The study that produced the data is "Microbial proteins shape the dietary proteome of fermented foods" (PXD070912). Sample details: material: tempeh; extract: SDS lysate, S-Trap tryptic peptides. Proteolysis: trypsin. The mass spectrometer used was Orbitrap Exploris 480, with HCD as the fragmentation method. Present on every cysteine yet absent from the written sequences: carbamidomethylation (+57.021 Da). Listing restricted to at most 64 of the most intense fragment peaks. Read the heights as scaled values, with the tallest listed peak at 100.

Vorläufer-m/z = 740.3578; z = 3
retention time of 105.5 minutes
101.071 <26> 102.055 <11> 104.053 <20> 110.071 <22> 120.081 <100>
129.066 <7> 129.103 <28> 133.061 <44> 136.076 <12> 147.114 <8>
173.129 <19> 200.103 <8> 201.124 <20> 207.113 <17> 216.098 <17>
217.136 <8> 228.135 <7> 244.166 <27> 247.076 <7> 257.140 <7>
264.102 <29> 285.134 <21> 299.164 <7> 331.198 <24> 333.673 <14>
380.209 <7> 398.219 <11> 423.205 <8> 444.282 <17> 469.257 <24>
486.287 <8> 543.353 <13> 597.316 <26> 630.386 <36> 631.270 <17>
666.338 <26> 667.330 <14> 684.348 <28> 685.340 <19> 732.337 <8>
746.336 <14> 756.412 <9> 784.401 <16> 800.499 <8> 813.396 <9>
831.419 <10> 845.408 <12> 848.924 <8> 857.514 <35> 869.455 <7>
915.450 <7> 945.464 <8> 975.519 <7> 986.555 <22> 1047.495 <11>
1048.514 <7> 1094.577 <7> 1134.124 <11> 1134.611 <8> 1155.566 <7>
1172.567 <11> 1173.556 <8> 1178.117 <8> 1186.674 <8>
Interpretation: ISGEDLMVQAQPGVTCLGVMN (fairly high)
Theoretical neutral mass: 2218.0432 Da | Error: +3.8 ppm | Matched intensity: 22% | Backbone bonds with an ion: 6 of 20 | Precursor neutral mass: 2218.052 Da | Peptide ends: one end was not made by the enzyme
Explained peaks:
101.071 <26>(imm Q) 102.055 <11>(imm E) 104.053 <20>(imm M) 110.071 <22>(?) 120.081 <100>(?)
129.066 <7>(?) 129.103 <28>(?) 133.061 <44>(y1+) 136.076 <12>(?) 147.114 <8>(?)
173.129 <19>(a2+) 200.103 <8>(?) 201.124 <20>(b2+) 207.113 <17>(?) 216.098 <17>(?)
217.136 <8>(?) 228.135 <7>(?) 244.166 <27>(?) 247.076 <7>(y2-NH3+) 257.140 <7>(?)
264.102 <29>(y2+) 285.134 <21>(?) 299.164 <7>(?) 331.198 <24>(?) 333.673 <14>(?)
380.209 <7>(?) 398.219 <11>(?) 423.205 <8>(?) 444.282 <17>(?) 469.257 <24>(?)
486.287 <8>(?) 543.353 <13>(?) 597.316 <26>(?) 630.386 <36>(?) 631.270 <17>(?)
666.338 <26>(?) 667.330 <14>(?) 684.348 <28>(?) 685.340 <19>(?) 732.337 <8>(?)
746.336 <14>(b7+) 756.412 <9>(?) 784.401 <16>(?) 800.499 <8>(?) 813.396 <9>(?)
831.419 <10>(?) 845.408 <12>(b8+) 848.924 <8>(?) 857.514 <35>(?) 869.455 <7>(?)
915.450 <7>(?) 945.464 <8>(?) 975.519 <7>(?) 986.555 <22>(?) 1047.495 <11>(y10+)
1048.514 <7>(?) 1094.577 <7>(?) 1134.124 <11>(?) 1134.611 <8>(?) 1155.566 <7>(?)
1172.567 <11>(b11+) 1173.556 <8>(?) 1178.117 <8>(?) 1186.674 <8>(?)